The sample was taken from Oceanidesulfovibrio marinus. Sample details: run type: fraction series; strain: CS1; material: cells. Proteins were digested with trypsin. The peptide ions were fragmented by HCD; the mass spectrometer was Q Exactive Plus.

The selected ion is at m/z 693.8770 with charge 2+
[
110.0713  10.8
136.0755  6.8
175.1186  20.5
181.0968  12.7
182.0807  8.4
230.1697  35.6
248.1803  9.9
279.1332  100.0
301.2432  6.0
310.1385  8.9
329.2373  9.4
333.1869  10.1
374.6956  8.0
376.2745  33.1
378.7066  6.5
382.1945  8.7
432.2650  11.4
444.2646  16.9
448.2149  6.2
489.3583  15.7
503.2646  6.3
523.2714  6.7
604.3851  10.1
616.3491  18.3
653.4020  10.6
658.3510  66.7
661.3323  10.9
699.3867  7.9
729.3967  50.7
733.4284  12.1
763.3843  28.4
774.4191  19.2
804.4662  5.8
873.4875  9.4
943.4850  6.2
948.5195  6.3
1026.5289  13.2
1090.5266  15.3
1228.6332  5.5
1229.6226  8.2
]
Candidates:
1. (+229.16)-VDIGDPVESAR, 99%
Modified residues: a TMT 6/10/11-plex tag on the N-terminus
Error: +3.0 ppm
Intensity explained: 33%
Observed mass: 1385.739 Da
Specificity: one end was not made by the enzyme
Residues the ladder does not order: I3-D5, P6-E8, S9-A10
Fragment assignments: y1 (175.1186), tag ion (230.1697), a1 (301.2432), b1 (329.2373), y3 (333.1869), b2 (444.2646), y6 (658.3510), b5 (729.3967), y9 (943.4850)